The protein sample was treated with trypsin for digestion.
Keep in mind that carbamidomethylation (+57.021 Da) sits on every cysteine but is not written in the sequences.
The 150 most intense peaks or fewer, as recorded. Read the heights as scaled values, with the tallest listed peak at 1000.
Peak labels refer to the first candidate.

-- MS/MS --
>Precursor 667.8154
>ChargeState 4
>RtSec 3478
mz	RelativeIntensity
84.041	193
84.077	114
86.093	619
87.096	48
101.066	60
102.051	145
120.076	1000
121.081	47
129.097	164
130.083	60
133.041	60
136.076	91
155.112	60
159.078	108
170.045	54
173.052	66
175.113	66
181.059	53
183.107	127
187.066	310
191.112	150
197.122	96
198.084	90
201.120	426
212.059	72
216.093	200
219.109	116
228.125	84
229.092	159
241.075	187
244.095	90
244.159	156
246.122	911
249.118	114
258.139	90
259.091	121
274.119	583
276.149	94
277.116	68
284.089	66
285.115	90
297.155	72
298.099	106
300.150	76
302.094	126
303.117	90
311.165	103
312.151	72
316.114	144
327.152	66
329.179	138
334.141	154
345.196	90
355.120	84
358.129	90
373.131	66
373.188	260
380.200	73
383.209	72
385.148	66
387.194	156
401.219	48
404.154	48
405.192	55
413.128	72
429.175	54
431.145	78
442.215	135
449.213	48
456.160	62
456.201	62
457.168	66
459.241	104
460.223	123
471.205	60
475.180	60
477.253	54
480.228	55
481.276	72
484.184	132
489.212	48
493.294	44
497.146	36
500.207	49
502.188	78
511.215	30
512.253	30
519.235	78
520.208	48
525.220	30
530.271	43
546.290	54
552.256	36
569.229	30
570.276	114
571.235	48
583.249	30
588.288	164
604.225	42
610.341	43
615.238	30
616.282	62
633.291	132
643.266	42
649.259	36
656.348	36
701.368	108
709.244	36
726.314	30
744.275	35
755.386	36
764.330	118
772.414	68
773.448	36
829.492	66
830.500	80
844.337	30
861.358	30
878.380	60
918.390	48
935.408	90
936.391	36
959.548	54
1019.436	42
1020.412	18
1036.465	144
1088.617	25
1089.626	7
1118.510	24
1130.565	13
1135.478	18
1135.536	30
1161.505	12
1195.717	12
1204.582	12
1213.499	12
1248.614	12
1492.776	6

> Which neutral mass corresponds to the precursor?
Applying (m/z − 1.00728) × 4 yields 2667.232 Da.

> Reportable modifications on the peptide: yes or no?
The answer is no.

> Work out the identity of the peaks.
- 276.149: y2 +EK
- 405.192: y3 +E
- 519.235: y4 +N
- 633.291: y5 +N
- 764.330: y6 +M
- 878.380: y7 +N
- 935.408: y8 +G
- 1036.465: y9 +T
- 1135.536: y10 +V
- 1248.614: y11 +I
- 274.119: b2 +CI
- 373.188: b3 +V
- 460.223: b4 +S
- 588.288: b5 +Q
- 701.368: b6 +L
- 772.414: b7 +A
- 130.083: y1-NH3
- 258.139: y2-H2O
- 387.194: y3-H2O
- 616.282: y5-NH3
- 861.358: y7-NH3
- 918.390: y8-NH3
- 1019.436: y9-NH3
- 1118.510: y10-NH3
- 442.215: b4-H2O
- 570.276: b5-H2O
- 571.235: b5-NH3
- 755.386: b7-NH3
- 133.041: a1
- 246.122: a2
- 345.196: a3
- 244.095: internal ADG
- 284.089: internal DGE-H2O
- 302.094: internal DGE
- 303.117: internal GNM
- 316.114: internal GEE
- 329.179: internal SQL
- 334.141: internal FAD
- 373.131: internal NEE
- 431.145: internal DGEE

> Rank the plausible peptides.
CIVSQLAFADGEEIVTGNMNNEEK
Estimated confidence: very high, 99%

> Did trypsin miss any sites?
No site was missed.